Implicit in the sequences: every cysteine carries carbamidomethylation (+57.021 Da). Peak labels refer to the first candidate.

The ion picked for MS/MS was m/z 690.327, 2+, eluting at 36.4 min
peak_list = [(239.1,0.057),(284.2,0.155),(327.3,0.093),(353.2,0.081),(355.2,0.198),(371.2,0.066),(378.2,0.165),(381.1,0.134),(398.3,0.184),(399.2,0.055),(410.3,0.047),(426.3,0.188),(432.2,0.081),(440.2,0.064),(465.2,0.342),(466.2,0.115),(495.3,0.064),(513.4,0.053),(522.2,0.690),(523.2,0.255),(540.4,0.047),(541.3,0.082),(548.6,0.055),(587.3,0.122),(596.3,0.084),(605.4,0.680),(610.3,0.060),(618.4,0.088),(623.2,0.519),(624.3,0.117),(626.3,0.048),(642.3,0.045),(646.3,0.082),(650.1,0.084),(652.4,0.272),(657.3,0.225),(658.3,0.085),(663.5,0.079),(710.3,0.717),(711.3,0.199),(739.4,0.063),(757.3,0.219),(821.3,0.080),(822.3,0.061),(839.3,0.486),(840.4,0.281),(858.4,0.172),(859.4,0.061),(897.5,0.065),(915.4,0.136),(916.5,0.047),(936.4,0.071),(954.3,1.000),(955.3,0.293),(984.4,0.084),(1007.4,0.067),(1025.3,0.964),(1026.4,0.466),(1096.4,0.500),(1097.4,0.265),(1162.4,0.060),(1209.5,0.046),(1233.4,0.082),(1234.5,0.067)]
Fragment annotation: y9 954.3 | y10 1025.3 | y7 710.3 | y5 522.2 | y12++ 605.4 | y6 623.2 | y11 1096.4 | y8 839.3 | y10 M+1 1026.4 | y4 465.2 | y9 M+1 955.3 | y11 M+1 1097.4 | b8 757.3 | y7 M+1 711.3 | b4 355.2 | b5 426.3 | a5 398.3 | b9 858.4 | y3 378.2 | b3 284.2 | b10 915.4 | y6 M+1 624.3 | y4 M+1 466.2 | a4 327.3 | b11-H2O 984.4 | y12-H2O++ 596.3 | b6 541.3 | b13 1233.4 | y8-H2O 821.3 | y9-H2O 936.4 | y10-H2O 1007.4 | b13 M+1 1234.5 | b10-H2O 897.5 | b8-H2O 739.4 | b9 M+1 859.4 | b12 1162.4 | b10 M+1 916.5 | y12 1209.5 | a7 642.3
Top hit: GLLAADESTGSCAK, almost certain
PTMs: only the fixed ones
Molecular formula: C55H94N16O23S
Explained intensity: 79%
Bond coverage: 12 of 13
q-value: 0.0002
Species: Trypanosoma cruzi
Observed mass: 1378.639 Da
Order not shown by the fragments: G1-L2

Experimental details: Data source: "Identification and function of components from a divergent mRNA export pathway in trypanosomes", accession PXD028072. In terms of species, the sample is from Trypanosoma cruzi Dm28c. Sample conditions: strain: Dm28c; genotype: wild type. Peptides were generated by digestion with trypsin. MS instrument: LTQ Orbitrap XL ETD. The fragment scans are low resolution (about ±0.5 m/z).